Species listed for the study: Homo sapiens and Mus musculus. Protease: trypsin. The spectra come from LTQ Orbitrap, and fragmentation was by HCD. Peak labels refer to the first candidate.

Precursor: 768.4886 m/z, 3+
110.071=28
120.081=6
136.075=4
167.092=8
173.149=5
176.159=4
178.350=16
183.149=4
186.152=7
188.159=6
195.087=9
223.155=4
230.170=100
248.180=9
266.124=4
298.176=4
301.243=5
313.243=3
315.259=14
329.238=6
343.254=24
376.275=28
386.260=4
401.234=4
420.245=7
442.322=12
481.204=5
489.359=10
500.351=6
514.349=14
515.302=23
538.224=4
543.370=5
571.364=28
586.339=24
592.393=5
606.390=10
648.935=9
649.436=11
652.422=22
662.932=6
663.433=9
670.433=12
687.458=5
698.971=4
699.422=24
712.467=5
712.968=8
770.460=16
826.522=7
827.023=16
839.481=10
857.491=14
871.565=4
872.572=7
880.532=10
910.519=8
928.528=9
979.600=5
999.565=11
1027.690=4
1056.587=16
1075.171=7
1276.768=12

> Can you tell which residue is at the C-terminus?
Lysine (K)

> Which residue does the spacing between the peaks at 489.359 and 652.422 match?
With a residue mass of 163.063, tyrosine (Y) matches the gap of 163.063.

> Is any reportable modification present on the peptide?
Reportable modification: yes; a TMT 6/10/11-plex tag on the N-terminus, a TMT 6/10/11-plex tag on K5 and a TMT 6/10/11-plex tag on K14.

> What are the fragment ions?
ion	m/z
y1	376.275
y2	489.359
y3	652.422
y5	880.532
y6	979.600
y9	1276.768
b1	343.254
b2	442.322
b3	571.364
b4	670.433
b5	1027.690
b5^2+	514.349
b7^2+	606.390
b8^2+	662.932
b9^2+	712.467
b11^2+	826.522
a1	315.259
a3	543.370
PSL internal	298.176
immonium Y	136.075
cleaved tag	230.170
b8^2+ isotope	663.433
b9^2+ isotope	712.968

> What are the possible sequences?
(+229.16)-LVEVK(+229.16)PSLVIDYLK(+229.16)
Match confidence: firm, 99%